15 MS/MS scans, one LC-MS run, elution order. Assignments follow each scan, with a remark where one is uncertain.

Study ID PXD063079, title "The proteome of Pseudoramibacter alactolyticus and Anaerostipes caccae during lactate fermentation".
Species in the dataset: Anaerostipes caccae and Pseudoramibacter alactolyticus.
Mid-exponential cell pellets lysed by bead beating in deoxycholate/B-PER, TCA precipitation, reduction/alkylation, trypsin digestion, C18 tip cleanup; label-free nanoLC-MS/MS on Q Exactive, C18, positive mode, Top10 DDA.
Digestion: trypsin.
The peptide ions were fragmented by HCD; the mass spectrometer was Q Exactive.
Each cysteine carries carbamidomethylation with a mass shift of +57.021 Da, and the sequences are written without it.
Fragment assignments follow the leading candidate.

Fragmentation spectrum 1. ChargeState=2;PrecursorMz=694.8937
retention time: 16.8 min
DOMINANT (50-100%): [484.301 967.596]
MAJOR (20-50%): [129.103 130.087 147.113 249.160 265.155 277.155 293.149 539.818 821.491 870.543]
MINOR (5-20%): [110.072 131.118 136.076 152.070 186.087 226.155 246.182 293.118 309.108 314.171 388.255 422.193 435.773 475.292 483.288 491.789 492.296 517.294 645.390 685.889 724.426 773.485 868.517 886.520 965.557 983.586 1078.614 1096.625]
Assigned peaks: none made
Putative IDs: no peptide assigned

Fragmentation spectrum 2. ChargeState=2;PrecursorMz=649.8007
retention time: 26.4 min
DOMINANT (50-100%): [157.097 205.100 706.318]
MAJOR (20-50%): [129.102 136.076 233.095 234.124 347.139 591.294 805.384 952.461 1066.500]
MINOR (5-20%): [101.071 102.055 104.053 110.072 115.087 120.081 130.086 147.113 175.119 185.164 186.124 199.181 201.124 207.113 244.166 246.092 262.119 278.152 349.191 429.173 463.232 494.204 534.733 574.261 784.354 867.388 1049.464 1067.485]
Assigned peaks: 147.113: y1+; 278.152: y2+; 349.191: y3+; 463.232: y4+; 591.294: y5+; 706.318: y6+; 805.384: y7+; 952.461: y8+; 1066.500: y9+; 233.095: b2+; 347.139: b3+; 494.204: b4+; 129.102: y1-H2O+; 130.086: y1-NH3+; 574.261: y5-NH3+; 1049.464: y9-NH3+; 205.100: a2+; 234.124: internal-NF-CO; 246.092: internal-MN; 262.119: internal-NF; 429.173: internal-N[Deamidated]QNA; 101.071: imm Q; 104.053: imm M; 120.081: imm F
Putative IDs:
* TMNFVN[Deamidated]QNAMK | high
Formula: C54H87N15O18S2

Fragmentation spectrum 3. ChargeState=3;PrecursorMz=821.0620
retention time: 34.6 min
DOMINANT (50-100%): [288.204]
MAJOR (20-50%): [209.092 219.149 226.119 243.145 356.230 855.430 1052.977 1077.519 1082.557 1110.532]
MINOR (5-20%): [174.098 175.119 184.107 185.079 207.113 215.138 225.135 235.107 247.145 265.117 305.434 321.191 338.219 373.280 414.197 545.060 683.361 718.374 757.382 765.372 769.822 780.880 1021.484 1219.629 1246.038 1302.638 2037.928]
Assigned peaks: 175.119: y1+; 288.204: y2+; 718.374: y6+; 855.430: y7+; 1082.557: y9+; 1219.629: y10+; 1052.977: y17++; 243.145: b2+; 356.230: b3+; 225.135: b2-H2O+; 226.119: b2-NH3+; 338.219: b3-H2O+
Putative IDs:
* NKISEMVEYM[Oxidation]HNLHSEVDIR with an M+1 precursor | low
* NKISEM[Oxidation]VEYMHNLHSEVDIR with an M+1 precursor | low
These differ only in where the modification sits.

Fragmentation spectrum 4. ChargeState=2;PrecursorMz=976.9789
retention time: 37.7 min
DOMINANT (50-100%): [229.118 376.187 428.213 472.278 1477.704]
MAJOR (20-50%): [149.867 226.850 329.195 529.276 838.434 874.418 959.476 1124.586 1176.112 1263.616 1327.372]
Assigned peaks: 472.278: y4+; 874.418: y8+; 1477.704: y14+; 229.118: b2+; 376.187: b3+
Putative IDs:
* DLFVSQSSLTGESEPVEK with an M+1 precursor | fairly high
Formula: C84H134N20O33

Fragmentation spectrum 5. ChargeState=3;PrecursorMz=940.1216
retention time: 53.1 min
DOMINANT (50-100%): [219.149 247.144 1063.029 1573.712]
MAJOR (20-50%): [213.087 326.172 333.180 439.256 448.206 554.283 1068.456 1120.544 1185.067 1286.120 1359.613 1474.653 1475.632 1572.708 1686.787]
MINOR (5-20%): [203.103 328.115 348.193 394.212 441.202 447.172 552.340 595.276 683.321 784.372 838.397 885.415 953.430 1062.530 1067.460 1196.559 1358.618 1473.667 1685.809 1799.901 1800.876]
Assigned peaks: 333.180: y3+; 448.206: y4+; 595.276: y5+; 838.397: y8+; 953.430: y9+; 1068.456: y10+; 1196.559: y11+; 1359.613: y12+; 1474.653: y13+; 1573.712: y14+; 1686.787: y15+; 1799.901: y16+; 1063.029: y19++; 1120.544: y20++; 1185.067: y21++; 1286.120: y23++; 247.144: b2+; 348.193: b3+; 219.149: a2+; 203.103: internal-TT; 213.087: internal-DP; 326.172: internal-PDL; 328.115: internal-DPD; 439.256: internal-PDLL; 441.202: internal-DPDL; 447.172: internal-TTED; 552.340: internal-PDLLI
Putative IDs:
* VFTTEDPDLLIVDYKDDATAFN[Deamidated]GEK with an M+1 precursor | fairly high
Formula: C126H189N27O46

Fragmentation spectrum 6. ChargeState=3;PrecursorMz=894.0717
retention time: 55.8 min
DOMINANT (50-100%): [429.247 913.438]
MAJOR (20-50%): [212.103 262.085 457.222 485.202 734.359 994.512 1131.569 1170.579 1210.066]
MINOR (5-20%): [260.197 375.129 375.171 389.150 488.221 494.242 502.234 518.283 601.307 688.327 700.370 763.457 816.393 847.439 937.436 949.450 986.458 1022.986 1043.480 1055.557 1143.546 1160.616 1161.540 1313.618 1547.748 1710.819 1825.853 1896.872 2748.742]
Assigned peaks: 260.197: y2+; 518.283: y4+; 734.359: y6+; 847.439: y7+; 994.512: y8+; 1131.569: y9+; 1547.748: y13+; 1710.819: y14+; 1825.853: y15+; 913.438: y15++; 1896.872: y16+; 262.085: b2+
Putative IDs:
* NM[Oxidation]PNYFADYDTTVHFISEEELK with an M+1 precursor | medium
* NM[Oxidation]PN[Deamidated]YFADYDTTVHFISEEELK | very low
The extra dalton could be deamidation or an isotope peak.

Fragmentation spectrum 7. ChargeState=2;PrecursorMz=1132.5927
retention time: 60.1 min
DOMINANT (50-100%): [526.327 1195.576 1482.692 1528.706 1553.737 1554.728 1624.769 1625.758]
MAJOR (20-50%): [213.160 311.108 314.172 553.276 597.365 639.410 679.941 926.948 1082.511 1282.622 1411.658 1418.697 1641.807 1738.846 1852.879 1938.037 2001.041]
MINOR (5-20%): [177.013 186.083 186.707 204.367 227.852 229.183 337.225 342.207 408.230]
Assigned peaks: 1082.511: y9+; 1195.576: y10+; 1282.622: y11+; 1411.658: y12+; 1482.692: y13+; 1553.737: y14+; 1624.769: y15+; 213.160: b2+; 526.327: b5+; 639.410: b6+; 314.172: internal-LEA; 1554.728: y14+ iso1; 1625.758: y15+ iso1
Putative IDs:
* LVLEAIAAAESIEASEEDFKK with an M+1 precursor | fairly high
Formula: C100H163N23O36

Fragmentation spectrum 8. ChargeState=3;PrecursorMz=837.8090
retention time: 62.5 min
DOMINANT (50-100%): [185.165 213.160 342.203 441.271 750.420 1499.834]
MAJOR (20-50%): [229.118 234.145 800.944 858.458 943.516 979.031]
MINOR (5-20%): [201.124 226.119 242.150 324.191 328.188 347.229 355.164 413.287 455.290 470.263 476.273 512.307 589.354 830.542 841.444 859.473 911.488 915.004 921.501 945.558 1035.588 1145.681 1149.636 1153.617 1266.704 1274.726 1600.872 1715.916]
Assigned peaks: 234.145: y2+; 347.229: y3+; 476.273: y4+; 589.354: y5+; 830.542: y7+; 945.558: y8+; 1145.681: y10+; 1274.726: y11+; 1499.834: y13+; 750.420: y13++; 1600.872: y14+; 800.944: y14++; 1715.916: y15+; 858.458: y15++; 915.004: y16++; 943.516: y17++; 979.031: y18++; 1149.636: y21++; 213.160: b2+; 342.203: b3+; 441.271: b4+; 324.191: b3-H2O+; 185.165: a2+; 201.124: internal-TV; 226.119: internal-PQ; 229.118: internal-VE; 242.150: internal-IAG; 328.188: internal-VEV; 355.164: internal-PQE
Putative IDs:
* LVEVIAGIN[Deamidated]TPQETVDKIIEISK with an M+1 precursor | fairly high
Formula: C112H192N26O38

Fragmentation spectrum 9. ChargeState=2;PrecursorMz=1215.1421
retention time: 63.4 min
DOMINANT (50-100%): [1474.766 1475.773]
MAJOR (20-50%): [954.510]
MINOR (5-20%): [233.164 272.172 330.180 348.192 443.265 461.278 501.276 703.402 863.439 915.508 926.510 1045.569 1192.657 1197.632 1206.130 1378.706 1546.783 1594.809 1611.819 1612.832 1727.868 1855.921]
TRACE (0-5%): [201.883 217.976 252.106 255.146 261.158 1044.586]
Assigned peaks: 272.172: y2+; 501.276: y5+; 915.508: y9+; 1044.586: y10+; 1474.766: y13+; 1611.819: y14+; 863.439: y15++; 261.158: b2+; 348.192: b3+; 461.278: b4+; 703.402: b6+; 954.510: b8+; 1612.832: b13+; 255.146: y2-NH3+; 330.180: b3-H2O+; 443.265: b4-H2O+; 1594.809: b13-H2O+; 233.164: a2+; 926.510: a8+; 1206.130: precursor-NH3++; 1475.773: y13+ iso1
Putative IDs:
* FISLLENHPWFEVTTLAASPR with an M+1 precursor | high
Formula: C114H170N28O31

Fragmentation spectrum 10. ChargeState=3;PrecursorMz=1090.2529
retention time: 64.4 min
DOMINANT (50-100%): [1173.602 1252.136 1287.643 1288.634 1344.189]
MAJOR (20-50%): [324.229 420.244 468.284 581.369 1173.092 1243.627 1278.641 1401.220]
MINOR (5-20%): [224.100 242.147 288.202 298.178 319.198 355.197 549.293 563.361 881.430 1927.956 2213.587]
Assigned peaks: 319.198: y3+; 420.244: y4+; 549.293: y5+; 1173.092: y21++; 1252.136: y23++; 1287.643: y24++; 1344.189: y25++; 355.197: b4+; 468.284: b5+; 581.369: b6+; 1243.627: y23-NH3++; 1278.641: y24-H2O++; 563.361: b6-H2O+; 298.178: internal-SPI; 324.229: internal-PII; 1173.602: y21++ iso1
Putative IDs:
* LGSPIILAGTPGTFSYANRDYLQAIVETTAK with an M+1 precursor | fairly high
Formula: C148H235N37O46

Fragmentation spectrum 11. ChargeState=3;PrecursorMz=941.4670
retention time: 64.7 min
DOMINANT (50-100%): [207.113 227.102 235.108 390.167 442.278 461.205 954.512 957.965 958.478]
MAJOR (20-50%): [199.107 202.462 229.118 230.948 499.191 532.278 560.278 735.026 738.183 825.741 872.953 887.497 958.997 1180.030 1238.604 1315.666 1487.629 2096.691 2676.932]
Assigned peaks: 442.278: y4+; 954.512: y8+; 957.965: y18++; 235.108: b2+; 207.113: a2+; 390.167: internal-PEY; 461.205: internal-PEYA
Putative IDs:
* AYIPEYAVGTAGEVADM[Oxidation]IHEFVPVAR with an M+1 precursor | low

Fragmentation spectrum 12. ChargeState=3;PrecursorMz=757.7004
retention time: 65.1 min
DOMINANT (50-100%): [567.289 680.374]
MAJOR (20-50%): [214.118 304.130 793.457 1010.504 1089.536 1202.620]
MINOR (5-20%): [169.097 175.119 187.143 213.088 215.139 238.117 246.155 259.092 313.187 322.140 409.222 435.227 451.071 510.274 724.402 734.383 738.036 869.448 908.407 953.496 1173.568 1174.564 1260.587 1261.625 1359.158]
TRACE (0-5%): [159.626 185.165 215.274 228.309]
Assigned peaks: 175.119: y1+; 246.155: y2+; 409.222: y3+; 510.274: y4+; 567.289: y5+; 680.374: y6+; 793.457: y7+; 953.496: y8+; 1010.504: y9+; 1173.568: y10+; 322.140: b3+; 435.227: b4+; 1260.587: b11+; 304.130: b3-H2O+; 734.383: b7-H2O+; 259.092: internal-EE; 1174.564: y10+ iso1
Putative IDs:
* GTYLFGLEESYGCLIGTYAR with an M+1 precursor | high
Formula: C103H152N24O32S

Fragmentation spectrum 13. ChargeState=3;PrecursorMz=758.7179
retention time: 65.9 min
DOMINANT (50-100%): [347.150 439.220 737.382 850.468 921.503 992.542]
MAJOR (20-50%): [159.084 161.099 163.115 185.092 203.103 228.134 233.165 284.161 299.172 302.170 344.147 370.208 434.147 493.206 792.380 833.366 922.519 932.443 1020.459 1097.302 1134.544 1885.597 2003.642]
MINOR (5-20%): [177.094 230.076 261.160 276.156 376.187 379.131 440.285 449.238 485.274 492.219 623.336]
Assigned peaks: 276.156: y2+; 439.220: y3+; 623.336: y5+; 737.382: y6+; 850.468: y7+; 921.503: y8+; 992.542: y9+; 203.103: b2+; 302.170: b3+; 449.238: b4+; 792.380: b7+; 1134.544: b10+; 185.092: b2-H2O+; 284.161: b3-H2O+; 228.134: internal-IN; 230.076: internal-ND; 233.165: internal-FL-CO; 261.160: internal-FL; 299.172: internal-AIN; 344.147: internal-LDD; 370.208: internal-AAIN; 376.187: internal-FLD
Putative IDs:
* TTVFLDDINDFAAINAIYEK with an M+1 precursor | high
Formula: C104H157N23O34

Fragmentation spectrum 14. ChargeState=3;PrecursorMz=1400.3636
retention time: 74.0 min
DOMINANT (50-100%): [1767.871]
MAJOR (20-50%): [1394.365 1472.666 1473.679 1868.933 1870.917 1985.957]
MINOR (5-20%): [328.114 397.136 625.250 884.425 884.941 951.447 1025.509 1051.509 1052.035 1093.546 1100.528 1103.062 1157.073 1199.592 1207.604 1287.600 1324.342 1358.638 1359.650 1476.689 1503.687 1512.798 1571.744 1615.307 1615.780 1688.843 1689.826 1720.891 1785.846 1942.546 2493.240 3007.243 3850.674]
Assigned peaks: 1025.509: y9+; 1287.600: y11+; 1358.638: y12+; 1472.666: y13+; 1571.744: y14+; 1767.871: y16+; 884.425: y16++; 1868.933: y17+; 2493.240: y23+; 1615.307: y30++; 1985.957: y37++; 1051.509: b20++; 1870.917: y35-H2O++; 625.250: b6-NH3+; 951.447: b9-H2O+; 1503.687: b14-NH3+; 1688.843: b16-NH3+; 1785.846: b17-NH3+; 1100.528: b21-NH3++; 1157.073: b22-NH3++; 1207.604: b23-NH3++; 1394.365: precursor-NH3+++; 328.114: internal-PDD; 1359.650: y12+ iso1; 1473.679: y13+ iso1
Putative IDs:
* QVPDDSVEVHLTAEGKPDLAN[Deamidated]ITPVVNAFDTYALEMAAR with an M+1 precursor | fairly high
Formula: C184H289N47O63S

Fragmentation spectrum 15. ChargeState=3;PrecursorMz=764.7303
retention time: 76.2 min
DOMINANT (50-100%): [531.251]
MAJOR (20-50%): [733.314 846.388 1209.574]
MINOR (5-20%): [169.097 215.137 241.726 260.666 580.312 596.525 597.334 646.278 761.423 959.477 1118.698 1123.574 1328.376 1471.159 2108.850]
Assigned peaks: 531.251: y5+; 646.278: y6+; 733.314: y7+; 846.388: y8+; 959.477: y9+; 1209.574: y11+; 597.334: b6+; 580.312: b6-NH3+
Putative IDs:
* QVIANAISNAVSYLLSDPSGDR with an M+2 precursor | fairly high
Formula: C98H160N28O35